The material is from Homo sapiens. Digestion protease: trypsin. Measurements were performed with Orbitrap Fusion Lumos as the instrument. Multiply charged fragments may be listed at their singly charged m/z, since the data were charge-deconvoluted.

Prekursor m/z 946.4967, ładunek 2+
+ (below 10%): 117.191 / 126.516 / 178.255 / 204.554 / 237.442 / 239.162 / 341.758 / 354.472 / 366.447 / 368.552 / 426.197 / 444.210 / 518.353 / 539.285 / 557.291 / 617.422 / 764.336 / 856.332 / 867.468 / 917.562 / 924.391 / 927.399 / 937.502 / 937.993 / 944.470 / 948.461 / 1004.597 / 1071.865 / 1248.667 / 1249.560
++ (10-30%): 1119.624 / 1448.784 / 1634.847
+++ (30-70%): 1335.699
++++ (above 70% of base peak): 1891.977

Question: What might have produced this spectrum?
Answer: SAVGELSEDSSNVVHLIK[Label:13C(6)15N(2)] (99%)

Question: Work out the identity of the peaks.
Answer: 426.197 -> b5-H2O | 444.210 -> b5 | 518.353 -> y4 | 539.285 -> b6-H2O | 557.291 -> b6 | 617.422 -> y5 | 867.468 -> y16^2 | 917.562 -> y8 | 1004.597 -> y9 | 1119.624 -> y10 | 1248.667 -> y11 | 1335.699 -> y12 | 1448.784 -> y13 | 1634.847 -> y15 | 1891.977 -> parent

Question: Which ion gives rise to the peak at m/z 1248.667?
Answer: The ion at m/z 1248.667 is y11, corresponding to the last 11 residues (EDSSNVVHLIK), charge 1+.